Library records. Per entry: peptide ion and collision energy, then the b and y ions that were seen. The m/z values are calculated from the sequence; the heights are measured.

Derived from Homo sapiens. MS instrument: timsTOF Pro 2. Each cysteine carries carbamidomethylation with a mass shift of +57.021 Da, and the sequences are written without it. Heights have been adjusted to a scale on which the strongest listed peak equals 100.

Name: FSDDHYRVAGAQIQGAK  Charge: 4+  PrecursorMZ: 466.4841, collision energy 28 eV
(275.171 64) y3
(358.208 51) y7^2
(403.230 65) y4
(461.196 79) b7^2
(465.162 26) b4
(510.730 59) b8^2
(516.314 88) y5
(546.249 100) b9^2
(549.823 42) y11^2
(574.760 89) b10^2
(602.221 37) b5
(610.278 48) b11^2
(631.354 50) y12^2
(644.373 48) y6
(674.307 67) b12^2
(699.884 54) y13^2
(730.849 69) b13^2
(757.397 57) y14^2
(772.431 71) y8
(1020.453 5) b8
(1219.549 51) b11

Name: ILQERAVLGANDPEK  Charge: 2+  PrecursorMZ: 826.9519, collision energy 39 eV
(355.234 100) b3
(373.208 75) y3
(488.235 86) y4
(602.278 88) y5
(711.415 14) b6
(730.337 70) y7
(810.483 56) b7
(1165.669 39) b11
(1280.696 66) b12

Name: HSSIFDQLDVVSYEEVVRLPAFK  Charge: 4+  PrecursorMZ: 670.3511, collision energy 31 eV
(344.158 67) b6^2
(408.188 60) b7^2
(425.214 100) b4
(462.271 31) y4
(464.730 47) b8^2
(522.243 56) b9^2
(571.777 42) b10^2
(572.283 43) b5
(664.828 54) b12^2
(675.874 52) y11^2
(687.310 34) b6
(719.390 80) y12^2
(731.456 21) y6
(768.925 64) y13^2
(815.368 96) b7
(818.459 33) y14^2
(875.972 55) y15^2
(928.452 33) b8
(929.593 28) y8
(932.514 35) y16^2
(1043.479 54) b9
(1052.521 18) b18^2
(1142.548 22) b10
(1187.678 40) y10
(1241.616 21) b11
(1437.774 9) y12

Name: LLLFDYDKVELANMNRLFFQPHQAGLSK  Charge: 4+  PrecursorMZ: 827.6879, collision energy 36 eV
(340.259 97) b3
(475.287 79) y5
(483.262 98) y9^2
(602.355 52) b5
(603.346 43) y6
(740.405 79) y7
(821.944 44) y14^2
(837.458 76) y8
(880.445 31) b7
(944.486 73) y16^2
(980.005 100) y17^2
(1036.547 77) y18^2
(1098.580 21) b18^2
(1172.114 74) b19^2

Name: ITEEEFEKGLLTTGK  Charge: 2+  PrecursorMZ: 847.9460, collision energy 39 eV
(204.134 87) y2
(305.182 66) y3
(406.230 100) y4
(473.224 90) b4
(519.314 88) y5
(602.267 37) b5
(632.398 41) y6
(689.419 50) y7
(749.335 90) b6
(817.514 58) y8
(878.378 96) b7
(946.557 36) y9
(1006.473 46) b8
(1093.625 35) y10
(1176.578 72) b10
(1222.668 52) y11
(1289.662 48) b11
(1351.710 58) y12
(1390.710 22) b12
(1491.758 63) b13

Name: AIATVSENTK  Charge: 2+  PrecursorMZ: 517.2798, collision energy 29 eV
(357.213 52) b4
(362.203 11) y3
(491.246 31) y4
(578.278 65) y5
(677.346 63) y6
(778.394 77) y7
(849.431 100) y8
(962.515 30) y9

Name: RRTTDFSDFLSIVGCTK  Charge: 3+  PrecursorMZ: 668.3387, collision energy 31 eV
(248.160 15) y2
(258.156 11) b4^2
(315.670 60) b5^2
(389.204 12) b6^2
(408.191 8) y3
(465.213 19) y4
(490.233 100) b8^2
(563.767 19) b9^2
(564.281 28) y5
(570.292 15) y10^2
(620.309 18) b10^2
(630.332 15) b5
(663.826 13) b11^2
(677.365 18) y6
(720.367 45) b12^2
(764.397 21) y7
(769.902 25) b13^2
(798.412 36) b14^2
(864.432 7) b7
(877.481 14) y8
(878.428 13) b15^2
(928.952 10) b16^2
(979.459 9) b8
(1024.550 8) y9
(1126.528 13) b9
(1139.577 7) y10
(1226.609 14) y11
(1373.677 15) y12